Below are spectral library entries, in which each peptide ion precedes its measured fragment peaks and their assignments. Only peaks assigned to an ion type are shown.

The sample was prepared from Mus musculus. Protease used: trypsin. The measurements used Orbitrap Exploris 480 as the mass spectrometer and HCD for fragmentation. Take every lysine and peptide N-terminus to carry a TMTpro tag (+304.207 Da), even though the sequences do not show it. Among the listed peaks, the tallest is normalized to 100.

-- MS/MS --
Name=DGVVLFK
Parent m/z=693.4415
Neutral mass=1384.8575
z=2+
Product m/z;I;label
120.082;98;imm(F)
305.216;53;whole tag
420.244;81;b1
451.323;100;y1
477.266;19;b2
548.341;21;a3
576.336;46;b3
598.393;40;y2
647.411;11;a4
675.405;57;b4
711.477;35;y3
788.490;45;b5
810.550;16;y4
935.558;15;b6
966.638;33;y6
Est. probability: 0.99